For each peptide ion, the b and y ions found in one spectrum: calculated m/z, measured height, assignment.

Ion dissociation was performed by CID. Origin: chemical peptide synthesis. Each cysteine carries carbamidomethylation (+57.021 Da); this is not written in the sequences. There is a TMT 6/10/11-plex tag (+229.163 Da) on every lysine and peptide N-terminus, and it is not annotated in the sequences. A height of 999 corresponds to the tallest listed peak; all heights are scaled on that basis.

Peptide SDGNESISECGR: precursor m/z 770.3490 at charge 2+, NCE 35
1108.4688 , 999 y10
432.2292 , 590 b2
808.3618 , 363 y7
732.3362 , 318 b5
1148.5269 , 272 b9
392.1711 , 227 y3
819.3682 , 227 b6
932.4523 , 227 b7
608.2457 , 182 y5
603.2936 , 136 b4
1223.4957 , 136 y11
1019.4843 , 91 b8
1365.5790 , 91 b11
317.2022 , 45 b1
721.3298 , 45 y6
937.4044 , 45 y8
1051.4473 , 45 y9

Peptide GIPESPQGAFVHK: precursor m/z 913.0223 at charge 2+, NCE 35
1425.7688 , 999 y11
713.4031 , 589 b5
400.2757 , 569 b2
1112.6414 , 440 y8
513.3347 , 380 y2
626.3711 , 290 b4
1199.6735 , 270 y9
1312.7098 , 220 b11
376.2757 , 210 y1
287.1917 , 200 b1
887.5300 , 200 y6
759.4715 , 160 y4
1449.7688 , 160 b12
1213.6415 , 150 b10
612.4031 , 130 y3
1066.5730 , 120 b9
600.3403 , 80 y9²⁺
830.5086 , 80 y5
556.8243 , 60 y8²⁺
938.5145 , 60 b7
769.9301 , 50 y12²⁺
995.5359 , 50 b8
497.3285 , 20 b3
725.3880 , 20 b12²⁺
810.4559 , 20 b6
1015.5886 , 20 y7
1328.7161 , 20 y10
1538.8528 , 20 y12

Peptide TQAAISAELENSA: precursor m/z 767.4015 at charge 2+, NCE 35
714.4348 , 999 b5
1001.5465 , 396 b8
1243.6731 , 264 b10
1114.6306 , 245 b9
872.5039 , 226 b7
820.3683 , 207 y8
801.4668 , 132 b6
601.3507 , 113 b4
530.3136 , 94 b3
533.2566 , 94 y5
662.2991 , 94 y6
733.3363 , 57 y7
1004.4895 , 57 y10
291.1299 , 38 y3
420.1725 , 38 y4
933.4524 , 38 y9

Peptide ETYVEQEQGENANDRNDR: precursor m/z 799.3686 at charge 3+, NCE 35
1111.4934 , 999 b17²⁺
722.3922 , 340 b4
851.4348 , 280 b5
773.3354 , 270 y13²⁺
1103.4824 , 260 y9
280.6486 , 220 y4²⁺
487.7236 , 210 y8²⁺
1108.5360 , 200 b7
644.7849 , 190 y11²⁺
1019.4465 , 190 y17²⁺
623.3238 , 170 b3
979.4934 , 120 b6
996.9584 , 100 b15²⁺
968.9226 , 90 y16²⁺
1836.8085 , 90 b14
1422.6586 , 70 b10
359.2128 , 60 b1
580.7556 , 60 y10²⁺
460.2605 , 50 b2
1236.5946 , 50 b8
404.1888 , 40 y3
560.2899 , 40 y4
675.3169 , 40 y5
837.8568 , 40 y14²⁺
887.3910 , 40 y15²⁺
290.1459 , 20 y2
430.7021 , 20 y7²⁺
709.3062 , 20 y12²⁺
395.1835 , 10 y6²⁺
1293.6160 , 10 b9

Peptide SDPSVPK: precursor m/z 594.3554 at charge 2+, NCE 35
432.2292 , 999 b2
756.4817 , 849 y5
473.3285 , 500 y2
715.3824 , 140 b5
572.3969 , 60 y3
317.2022 , 40 b1
376.2757 , 40 y1
616.3140 , 40 b4
871.5087 , 30 y6
529.2819 , 20 b3
812.4351 , 20 b6
659.4290 , 10 y4

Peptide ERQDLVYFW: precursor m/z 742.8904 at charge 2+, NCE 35
567.3113 , 999 b7²⁺
640.8455 , 649 b8²⁺
379.7034 , 400 b4²⁺
485.7796 , 360 b6²⁺
970.5519 , 330 b6
1133.6152 , 330 b7
758.3994 , 220 b4
436.2454 , 190 b5²⁺
352.1656 , 130 y2
871.4835 , 120 b5
643.3725 , 110 b3
1280.6836 , 90 b8
515.3139 , 50 b2
727.3813 , 40 y5
1126.5680 , 40 y8
359.2128 , 30 b1
614.2973 , 10 y4